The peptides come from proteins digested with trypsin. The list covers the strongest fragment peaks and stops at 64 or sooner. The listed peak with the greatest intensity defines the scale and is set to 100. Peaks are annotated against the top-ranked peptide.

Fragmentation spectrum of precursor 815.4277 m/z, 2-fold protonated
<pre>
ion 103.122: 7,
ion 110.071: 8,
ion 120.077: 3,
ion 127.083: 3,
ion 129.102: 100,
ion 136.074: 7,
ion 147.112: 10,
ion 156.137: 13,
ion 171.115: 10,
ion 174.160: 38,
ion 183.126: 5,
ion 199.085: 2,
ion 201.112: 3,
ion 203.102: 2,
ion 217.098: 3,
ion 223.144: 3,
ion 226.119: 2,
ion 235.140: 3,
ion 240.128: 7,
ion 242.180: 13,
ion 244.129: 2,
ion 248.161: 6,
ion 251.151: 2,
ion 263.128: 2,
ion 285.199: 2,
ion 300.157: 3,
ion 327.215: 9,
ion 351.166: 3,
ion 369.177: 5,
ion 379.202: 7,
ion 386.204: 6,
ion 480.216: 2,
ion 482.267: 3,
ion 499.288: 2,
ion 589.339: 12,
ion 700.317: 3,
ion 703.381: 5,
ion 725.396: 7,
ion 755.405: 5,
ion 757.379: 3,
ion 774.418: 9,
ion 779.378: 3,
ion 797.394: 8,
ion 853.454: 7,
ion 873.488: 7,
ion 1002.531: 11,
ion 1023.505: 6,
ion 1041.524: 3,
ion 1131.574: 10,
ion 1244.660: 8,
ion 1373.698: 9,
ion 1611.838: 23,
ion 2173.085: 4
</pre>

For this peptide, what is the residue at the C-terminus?
Lysine, K.

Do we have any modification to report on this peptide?
No, there is none to report.

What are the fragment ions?
147.112 y1 +K, 248.161 y2 +T, 379.202 y3 +M, 589.339 y5 +PI, 703.381 y6 +N, 774.418 y7 +A, 873.488 y8 +V, 1002.531 y9 +E, 1131.574 y10 +E, 1244.660 y11 +L, 1373.698 y12 +E, 386.204 b3 +QKE, 499.288 b4 +L, 757.379 b6 +EE, 1041.524 b9 +VAN, 129.102 y1-H2O, 369.177 b3-NH3, 482.267 b4-NH3, 1023.505 b9-H2O, 300.157 EVA internal

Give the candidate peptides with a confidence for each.
QKELEEVANPIMTK - secure

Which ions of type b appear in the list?
b3, b4, b6 and b9.

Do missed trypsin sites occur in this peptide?
missed=1; after K2.

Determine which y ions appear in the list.
y1, y2, y3, y5, y6, y7, y8, y9, y10, y11 and y12.

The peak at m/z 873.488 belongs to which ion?
That's y8 at m/z 873.488, in other words the last 8 residues (VANPIMTK), charge 1+.